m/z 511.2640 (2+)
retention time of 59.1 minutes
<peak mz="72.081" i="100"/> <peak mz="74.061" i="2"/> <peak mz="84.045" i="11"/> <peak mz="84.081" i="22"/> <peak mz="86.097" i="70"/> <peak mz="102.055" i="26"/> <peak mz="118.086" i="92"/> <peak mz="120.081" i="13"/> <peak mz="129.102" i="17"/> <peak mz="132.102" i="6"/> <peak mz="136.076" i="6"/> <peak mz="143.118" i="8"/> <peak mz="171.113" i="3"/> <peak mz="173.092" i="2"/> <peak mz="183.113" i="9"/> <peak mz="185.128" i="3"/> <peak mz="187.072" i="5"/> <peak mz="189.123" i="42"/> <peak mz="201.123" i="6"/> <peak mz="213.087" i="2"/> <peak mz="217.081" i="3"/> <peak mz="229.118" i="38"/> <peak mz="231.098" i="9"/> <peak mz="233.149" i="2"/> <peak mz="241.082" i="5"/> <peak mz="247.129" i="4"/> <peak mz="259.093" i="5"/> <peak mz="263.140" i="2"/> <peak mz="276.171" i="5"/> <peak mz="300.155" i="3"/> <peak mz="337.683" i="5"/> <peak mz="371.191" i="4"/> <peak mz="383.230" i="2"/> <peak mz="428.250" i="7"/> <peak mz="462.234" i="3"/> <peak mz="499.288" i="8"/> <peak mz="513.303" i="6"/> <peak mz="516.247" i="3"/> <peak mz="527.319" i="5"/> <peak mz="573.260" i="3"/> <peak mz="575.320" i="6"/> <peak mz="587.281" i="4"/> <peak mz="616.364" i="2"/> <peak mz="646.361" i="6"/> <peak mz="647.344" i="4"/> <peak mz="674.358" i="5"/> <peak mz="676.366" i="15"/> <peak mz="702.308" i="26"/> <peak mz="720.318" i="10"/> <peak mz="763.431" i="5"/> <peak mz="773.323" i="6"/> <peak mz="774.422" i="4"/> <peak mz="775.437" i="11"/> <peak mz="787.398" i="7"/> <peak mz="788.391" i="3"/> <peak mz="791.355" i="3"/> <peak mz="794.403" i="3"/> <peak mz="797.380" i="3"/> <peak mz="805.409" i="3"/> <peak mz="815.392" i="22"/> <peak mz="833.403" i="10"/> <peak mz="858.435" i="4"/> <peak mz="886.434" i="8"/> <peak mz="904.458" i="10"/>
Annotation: y1+ = 118.086 | y2+ = 189.123 | y6+ = 616.364 | y7+ = 763.431 | b2+ = 259.093 | b6+ = 720.318 | b7+ = 833.403 | y2-H2O+ = 171.113 | b2-H2O+ = 241.082 | b4-H2O+ = 516.247 | b5-H2O+ = 573.260 | b6-H2O+ = 702.308 | b7-H2O+ = 815.392 | b8-H2O+ = 886.434 | a1+ = 102.055 | a2+ = 231.098 | a7+ = 805.409 | IA internal = 185.128 | GE internal = 187.072 | FK internal = 276.171 | GEI internal = 300.155 | GEIA internal = 371.191 | KGEI internal = 428.250 | EFKG internal = 462.234 | Imm-V = 72.081 | Imm-E-H2O = 84.045 | Imm-K-NH3 = 84.081 | Imm-L/I = 86.097 | Imm-F = 120.081
Assignment: EEFKGEIAV - 99%
PTMs: none; Chemical formula: C46H72N10O16; Calculated mass: 1020.5128 Da; Precursor error: +0.7 ppm; Intensity explained: 70%; Cleavages seen: 5 of 8; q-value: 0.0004; From protein: Hydroxysteroid dehydrogenase-like protein 2 (HSDL2, Q6YN16); Taxon: Homo sapiens; Observed mass: 1020.513 Da

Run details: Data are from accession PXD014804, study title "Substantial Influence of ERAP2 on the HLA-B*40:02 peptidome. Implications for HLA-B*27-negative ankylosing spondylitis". The analysed material came from Homo sapiens. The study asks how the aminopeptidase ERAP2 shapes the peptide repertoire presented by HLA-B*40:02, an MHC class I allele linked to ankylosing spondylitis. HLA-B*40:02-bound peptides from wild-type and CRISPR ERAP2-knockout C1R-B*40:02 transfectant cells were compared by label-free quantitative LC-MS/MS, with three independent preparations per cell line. Digestion: none; peptides measured without protease treatment. Fragment spectra were generated by HCD and measured on Q Exactive.